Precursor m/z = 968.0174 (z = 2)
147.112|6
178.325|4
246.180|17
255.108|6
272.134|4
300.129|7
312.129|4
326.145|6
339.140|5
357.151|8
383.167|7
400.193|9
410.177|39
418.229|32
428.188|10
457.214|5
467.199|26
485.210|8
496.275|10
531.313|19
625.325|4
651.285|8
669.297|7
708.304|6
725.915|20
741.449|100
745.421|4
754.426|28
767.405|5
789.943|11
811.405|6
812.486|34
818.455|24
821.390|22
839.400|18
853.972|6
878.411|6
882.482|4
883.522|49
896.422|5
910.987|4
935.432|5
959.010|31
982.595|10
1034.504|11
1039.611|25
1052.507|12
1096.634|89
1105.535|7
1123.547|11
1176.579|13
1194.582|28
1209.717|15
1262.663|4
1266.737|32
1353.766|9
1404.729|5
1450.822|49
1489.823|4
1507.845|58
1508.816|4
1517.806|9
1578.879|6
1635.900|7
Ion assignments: 147.11 y(1), 246.18 y(2), 272.13 a(5), 300.13 b(5), 339.14 b(6)-H2O, 357.15 b(6), 400.19 a(7), 410.18 b(7)-H2O, 418.23 y(4), 428.19 b(7), 457.21 a(8), 467.20 b(8)-H2O, 485.21 b(8), 496.28 int. PLLGD, 531.31 y(5), 651.29 b(10)-H2O, 669.30 b(10), 708.30 b(11)-H2O, 725.92 y(16)(2+), 741.45 y(7), 745.42 y(17)-H2O(2+), 754.43 y(17)(2+), 789.94 y(18)(2+), 811.41 a(12), 812.49 y(8), 818.46 y(19)(2+), 821.39 b(12)-H2O, 839.40 b(12), 853.97 y(20)(2+), 878.41 b(13)-H2O, 882.48 y(21)(2+), 883.52 y(9), 896.42 b(13), 910.99 y(22)(2+), 935.43 b(14)-H2O, 959.01 precursor-H2O(2+), 982.60 y(10), 1034.50 b(15)-H2O, 1039.61 y(11), 1052.51 b(15), 1096.63 y(12), 1105.54 b(16)-H2O, 1123.55 b(16), 1176.58 b(17)-H2O, 1194.58 b(17), 1209.72 y(13), 1266.74 y(14), 1353.77 y(15), 1404.73 b(19), 1450.82 y(16), 1489.82 y(17)-H2O, 1507.85 y(17), 1517.81 b(20), 1578.88 y(18), 1635.90 y(19)
Possible identities:
#1 GGGGAGAGPSGLGGVAAPLLGDVK, probability 99%
Elemental formula: C83H139N25O28
Precursor mass error: -1.0 ppm
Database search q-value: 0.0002
Observed mass: 1934.020 Da
Order not shown by the fragments: P18-L19, G21-D22

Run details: The study's record names Yarrowia lipolytica and Rhodotorula toruloides. Conditions of this sample: strain: IFO0880; material: cells; method: label-free data-dependent acquisition, Orbitrap Fusion Lumos. Peptides were generated by digestion with trypsin. Fragmentation used: HCD.